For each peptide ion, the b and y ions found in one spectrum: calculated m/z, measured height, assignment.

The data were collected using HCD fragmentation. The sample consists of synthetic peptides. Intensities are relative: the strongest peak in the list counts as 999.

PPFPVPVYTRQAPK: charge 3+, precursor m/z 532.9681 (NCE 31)
147.113	190	y1
195.113	70	b2
244.166	240	y2
315.203	20	y3
342.181	180	b3
350.709	10	y6++
432.240	50	y7++
439.234	60	b4
443.261	40	y4
530.301	879	y9++
538.302	300	b5
577.821	40	b10++
579.835	70	y10++
599.362	20	y5
628.362	999	y11++
635.355	20	b6
641.851	100	b11++
677.369	370	b12++
700.410	60	y6
701.896	230	y12++
734.424	90	b7
750.422	320	y13++
863.473	120	y7
962.542	30	y8
1059.595	250	y9
1158.663	10	y10
1255.716	50	y11

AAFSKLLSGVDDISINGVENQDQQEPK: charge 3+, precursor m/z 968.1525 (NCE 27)
143.081	50	b2
147.113	90	y1
244.166	999	y2
290.150	60	b3
315.166	50	y5++
373.208	150	y3
377.182	90	b4
493.731	40	y8++
501.267	110	y4
505.277	80	b5
602.814	120	b12++
607.786	30	y10++
618.361	190	b6
629.325	170	y5
636.297	40	y11++
659.356	30	b13++
693.318	60	y12++
702.872	100	b14++
731.445	480	b7
744.352	280	y6
818.477	200	b8
844.946	130	b17++
872.411	150	y7
875.499	60	b9
974.567	220	b10
986.454	450	y8
1089.594	150	b11
1115.496	709	y9
1204.621	400	b12
1214.565	120	y10
1271.586	320	y11
1317.705	170	b13
1385.629	360	y12
1404.737	120	b14
1498.713	70	y13
1517.821	70	b15
1585.745	100	y14
1631.864	30	b16

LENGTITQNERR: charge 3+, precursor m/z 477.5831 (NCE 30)
175.119	60	y1
243.134	120	b2
331.220	20	y2
402.210	40	y6++
458.752	60	y7++
509.275	60	y8++
537.786	220	y9++
594.808	999	y10++
659.329	460	y11++

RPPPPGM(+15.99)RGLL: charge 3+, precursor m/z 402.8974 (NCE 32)
132.102	50	y1
176.111	50	b3++
224.637	10	b4++
254.161	999	b2
351.214	90	b3
380.213	30	y7++
428.739	60	y8++
448.267	10	b4
453.242	10	b8++
458.309	20	y4
477.266	10	y9++
481.753	40	b9++
538.295	40	b10++
602.341	10	b6
605.344	20	y5
662.365	110	y6
759.418	230	y7
856.471	20	y8

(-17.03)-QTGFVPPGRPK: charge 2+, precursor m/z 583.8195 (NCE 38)
147.113	20	y1
213.087	10	b2
244.166	20	y2
270.108	20	b3
277.674	70	y5++
326.200	250	y6++
417.177	160	b4
457.288	40	y4
554.341	310	y5
651.394	999	y6
750.462	60	y7

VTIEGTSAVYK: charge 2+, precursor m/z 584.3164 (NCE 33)
147.113	140	y1
201.123	599	b2
310.176	599	y2
314.207	20	b3
409.245	260	y3
443.250	20	b4
480.282	140	y4
484.258	40	y9++
567.314	160	y5
668.361	100	y6
725.383	919	y7
759.388	10	b8
854.425	999	y8
967.509	420	y9
1068.557	130	y10

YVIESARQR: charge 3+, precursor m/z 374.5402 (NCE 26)
175.119	20	y1
263.139	70	b2
309.178	90	y5++
373.699	120	y6++
430.241	999	y7++
479.775	310	y8++

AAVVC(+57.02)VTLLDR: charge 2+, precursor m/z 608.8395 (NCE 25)
143.081	90	b2
175.119	40	y1
242.150	569	b3
290.146	80	y2
341.218	190	b4
403.230	100	y3
438.734	120	y7++
488.268	270	y8++
501.249	100	b5
516.314	120	y4
537.802	160	y9++
573.321	30	y10++
600.317	70	b6
617.362	390	y5
701.365	20	b7
716.430	340	y6
814.449	20	b8
876.461	999	y7
927.533	10	b9
975.529	559	y8
1074.598	70	y9

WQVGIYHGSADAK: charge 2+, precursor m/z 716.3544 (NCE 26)
147.113	100	y1
218.150	549	y2
315.145	989	b2
333.177	40	y3
404.214	10	y4
414.214	240	b3
471.235	80	b4
491.246	20	y5
509.751	40	y10++
548.267	200	y6
550.270	20	b10++
559.285	270	y11++
584.319	90	b5
623.315	160	y12++
643.302	10	b12++
685.326	270	y7
747.382	40	b6
848.390	480	y8
884.441	100	b7
941.463	10	b8
961.474	100	y9
1018.495	819	y10
1028.495	30	b9
1099.532	100	b10
1117.564	999	y11
1214.559	350	b11
1245.622	30	y12
1285.596	50	b12

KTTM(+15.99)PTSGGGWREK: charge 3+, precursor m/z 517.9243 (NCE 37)
147.113	70	y1
230.150	70	b2
239.620	40	b4++
276.155	30	y2
309.672	60	y4++
331.198	50	b3
338.182	160	y5++
338.670	110	b6++
366.693	280	y6++
395.204	290	y7++
432.257	120	y3
438.720	190	y8++
478.233	350	b4
489.244	70	y9++
537.770	519	y10++
575.286	10	b5
611.288	90	y11++
618.336	120	y4
661.812	30	y12++
675.357	210	y5
703.330	40	b13++
712.335	70	y13++
732.379	370	y6
763.365	10	b7
789.400	769	y7
876.432	999	y8
977.480	190	y9
1074.533	460	y10

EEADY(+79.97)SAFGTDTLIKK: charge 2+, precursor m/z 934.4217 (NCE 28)
147.113	190	y1
259.092	130	b2
275.208	440	y2
388.292	210	y3
602.424	300	y5
712.347	300	y12++
717.451	180	y6
769.861	290	y13++
805.379	679	y14++
818.498	170	y7
846.255	50	b7
869.900	50	y15++
875.520	999	y8
1022.588	729	y9
1093.625	410	y10
1180.657	699	y11
1423.687	200	y12

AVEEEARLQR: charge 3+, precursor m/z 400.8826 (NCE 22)
171.113	80	b2
322.204	20	y5++
386.725	20	y6++
451.246	90	y7++
515.767	999	y8++
565.302	80	y9++